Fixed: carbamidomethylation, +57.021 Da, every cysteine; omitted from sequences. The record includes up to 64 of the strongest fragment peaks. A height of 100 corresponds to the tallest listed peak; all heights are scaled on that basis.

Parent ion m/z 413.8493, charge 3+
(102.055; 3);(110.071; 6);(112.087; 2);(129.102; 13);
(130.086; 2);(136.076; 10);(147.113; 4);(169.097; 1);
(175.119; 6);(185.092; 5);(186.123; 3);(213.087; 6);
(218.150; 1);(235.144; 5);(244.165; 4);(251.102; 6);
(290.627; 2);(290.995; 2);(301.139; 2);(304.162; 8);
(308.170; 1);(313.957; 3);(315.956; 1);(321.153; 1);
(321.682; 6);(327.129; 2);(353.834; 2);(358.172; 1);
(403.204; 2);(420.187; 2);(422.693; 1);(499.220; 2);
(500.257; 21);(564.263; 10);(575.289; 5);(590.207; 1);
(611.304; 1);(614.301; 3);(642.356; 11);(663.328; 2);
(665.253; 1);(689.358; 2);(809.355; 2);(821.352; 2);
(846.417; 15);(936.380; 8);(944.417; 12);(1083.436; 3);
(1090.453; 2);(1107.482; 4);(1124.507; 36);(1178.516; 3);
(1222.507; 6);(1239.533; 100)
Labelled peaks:
175.119,y1
304.162,y2
575.289,y4
846.417,y6
321.153,y7+++
1124.507,y8
665.253,b5
821.352,b6
936.380,b7
944.417,y7-NH3
1107.482,y8-NH3
251.102,a2
1239.533,precursor
102.055,E immonium
112.087,R-NH3 immonium
136.076,Y immonium
Possible peptides:
1. DYDRDRDER	0.99
PTMs: none
Precursor mass error: -1.2 ppm
Matched intensity: 60%
Bond coverage: 7 of 8
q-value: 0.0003

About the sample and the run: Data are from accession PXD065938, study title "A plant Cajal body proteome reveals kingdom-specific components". Organism(s): Nicotiana benthamiana. Sample details: material: leaf nuclear fractions and isolated Cajal bodies; extract: fluorescence-activated sorted nuclei and particles, crosslink reversed; method: label-free, Orbitrap Exploris 480, top20 HCD; pooled peak list. Proteolytic enzyme: trypsin. Charge deconvolution was applied to those fragments whose charge was readable.